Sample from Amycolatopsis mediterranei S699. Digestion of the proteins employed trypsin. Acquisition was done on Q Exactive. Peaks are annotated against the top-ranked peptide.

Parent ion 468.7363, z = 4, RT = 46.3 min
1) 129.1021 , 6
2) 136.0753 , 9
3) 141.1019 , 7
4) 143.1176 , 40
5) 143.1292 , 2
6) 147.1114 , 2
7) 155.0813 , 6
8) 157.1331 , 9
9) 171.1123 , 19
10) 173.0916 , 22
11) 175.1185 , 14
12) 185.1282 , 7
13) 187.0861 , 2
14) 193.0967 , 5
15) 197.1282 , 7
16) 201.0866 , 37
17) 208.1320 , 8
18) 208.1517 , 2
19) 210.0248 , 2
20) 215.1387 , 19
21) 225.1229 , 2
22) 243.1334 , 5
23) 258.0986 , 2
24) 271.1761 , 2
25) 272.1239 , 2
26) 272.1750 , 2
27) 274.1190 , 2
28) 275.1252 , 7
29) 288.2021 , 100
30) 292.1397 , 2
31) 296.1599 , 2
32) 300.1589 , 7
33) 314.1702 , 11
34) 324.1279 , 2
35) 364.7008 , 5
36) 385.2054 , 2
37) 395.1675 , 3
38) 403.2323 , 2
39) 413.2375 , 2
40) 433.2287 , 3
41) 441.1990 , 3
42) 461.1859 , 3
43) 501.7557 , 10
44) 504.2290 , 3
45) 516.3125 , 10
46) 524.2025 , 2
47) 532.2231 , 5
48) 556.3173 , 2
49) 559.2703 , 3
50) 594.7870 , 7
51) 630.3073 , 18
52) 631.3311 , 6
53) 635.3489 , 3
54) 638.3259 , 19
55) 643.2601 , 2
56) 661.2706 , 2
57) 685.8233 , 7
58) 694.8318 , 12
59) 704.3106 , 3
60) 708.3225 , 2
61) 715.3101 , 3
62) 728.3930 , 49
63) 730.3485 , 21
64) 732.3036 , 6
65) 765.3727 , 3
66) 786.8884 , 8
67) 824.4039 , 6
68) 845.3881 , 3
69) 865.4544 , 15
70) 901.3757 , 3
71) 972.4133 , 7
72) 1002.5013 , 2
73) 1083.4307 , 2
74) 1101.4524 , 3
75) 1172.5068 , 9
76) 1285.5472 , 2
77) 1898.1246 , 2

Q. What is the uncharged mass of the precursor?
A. The value is 1870.916 Da, the product of (m/z − 1.00728) and 4.

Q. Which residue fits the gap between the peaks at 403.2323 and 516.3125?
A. Difference 113.0802, in line with leucine or isoleucine (L/I) (residue mass 113.0841).

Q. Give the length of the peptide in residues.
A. The peptide has 17 residues.

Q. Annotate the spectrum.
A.
y1	175.1185
y2	288.2021
y3	403.2323
y4	516.3125
y5	631.3311
y6	728.3930
y6++	364.7008
y7	865.4544
y7++	433.2287
y8	1002.5013
y8++	501.7557
y9++	559.2703
y10++	594.7870
y11++	630.3073
y12++	694.8318
y13++	730.3485
y14++	786.8884
b2	171.1123
b3	300.1589
b4	413.2375
y2-NH3	271.1761
y12-H2O++	685.8233
a2	143.1176
int. LA-CO	157.1331
int. AE-CO	173.0916
int. LA	185.1282
int. AE	201.0866
int. EL-CO	215.1387
int. EL-H2O	225.1229
int. EL	243.1334
int. AEA	272.1239
int. HH	275.1252
int. AEL-H2O	296.1599
int. AEL	314.1702
int. ADH	324.1279
int. AELA	385.2054
int. AADH	395.1675
int. PDID	441.1990
int. ADHH	461.1859

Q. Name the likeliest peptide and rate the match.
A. VAELAEAADHHPDIDIR [0.99]

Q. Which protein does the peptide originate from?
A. Putative pterin-4-alpha-carbinolamine dehydratase (RAM_41320, A0A9R0P5W0), residues 44 to 60.

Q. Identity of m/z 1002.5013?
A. Ion y8 is the peak at m/z 1002.5013: the last 8 residues (HHPDIDIR), charge 1+.